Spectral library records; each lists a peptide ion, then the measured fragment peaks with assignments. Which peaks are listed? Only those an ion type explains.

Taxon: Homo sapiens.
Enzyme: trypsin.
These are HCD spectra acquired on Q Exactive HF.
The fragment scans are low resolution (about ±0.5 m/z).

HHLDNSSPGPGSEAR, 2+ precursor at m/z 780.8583
```
• 175.19|199 "y1"
• 246.20|256 "y2"
• 275.17|866 "b2"
• 370.18|406 "b3-H2O"
• 388.37|88 "b3"
• 503.24|78 "b4"
• 616.32|100 "y6"
• 617.30|75 "b5"
• 673.41|70 "y7"
• 712.45|362 "y14++"
• 753.35|151 "y8-NH3"
• 770.40|589 "y8"
• 771.52|236 "y8 M+1"
• 857.48|185 "y9"
• 944.55|191 "y10"
• 945.49|74 "b9"
• 1041.52|75 "y11-NH3"
• 1058.53|501 "y11"
• 1059.53|194 "y11 M+1"
• 1156.43|71 "y12-NH3"
• 1173.53|675 "y12"
• 1174.52|252 "y12 M+1"
• 1269.63|94 "y13-NH3"
• 1286.61|999 "y13"
• 1287.58|454 "y13 M+1"
• 1423.76|87 "y14"
```
Certainty: 99%